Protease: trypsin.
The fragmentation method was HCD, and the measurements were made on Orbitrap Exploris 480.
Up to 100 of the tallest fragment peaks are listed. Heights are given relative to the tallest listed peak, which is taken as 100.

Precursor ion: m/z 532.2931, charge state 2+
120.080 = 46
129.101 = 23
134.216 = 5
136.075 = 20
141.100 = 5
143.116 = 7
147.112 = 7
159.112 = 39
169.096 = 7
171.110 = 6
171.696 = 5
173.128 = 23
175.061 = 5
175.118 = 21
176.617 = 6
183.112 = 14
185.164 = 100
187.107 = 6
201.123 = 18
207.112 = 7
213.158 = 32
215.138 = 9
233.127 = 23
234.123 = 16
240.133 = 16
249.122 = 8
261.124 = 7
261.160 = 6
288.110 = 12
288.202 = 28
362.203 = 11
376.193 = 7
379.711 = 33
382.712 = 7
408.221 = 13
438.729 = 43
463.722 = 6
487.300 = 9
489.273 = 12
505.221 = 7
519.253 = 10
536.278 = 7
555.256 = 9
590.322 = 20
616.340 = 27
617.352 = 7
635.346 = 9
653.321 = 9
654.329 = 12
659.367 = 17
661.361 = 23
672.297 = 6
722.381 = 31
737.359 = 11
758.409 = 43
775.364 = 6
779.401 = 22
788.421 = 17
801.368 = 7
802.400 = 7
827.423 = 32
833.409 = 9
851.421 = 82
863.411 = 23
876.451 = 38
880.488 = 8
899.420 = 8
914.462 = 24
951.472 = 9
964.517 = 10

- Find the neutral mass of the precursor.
  It comes to 1062.572 Da, via (m/z − 1.00728) × 2.

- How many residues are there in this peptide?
  The peptide is 9 residues long.

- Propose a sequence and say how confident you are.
  #1 VIESVQNFK (confidence 99%)

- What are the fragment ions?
  120.08 immonium F, 129.10 y1-H2O, 147.11 y1, 185.16 a2, 213.16 b2, 408.22 y3, 519.25 y4-NH3, 536.28 y4, 635.35 y5, 722.38 y6, 833.41 y7-H2O, 851.42 y7

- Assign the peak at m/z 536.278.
  The signal at m/z 536.278 is annotated y4: the last 4 residues (QNFK), charge 1+.

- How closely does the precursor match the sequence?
  Using the theoretical m/z of 532.2928, one obtains an error of +0.6 ppm.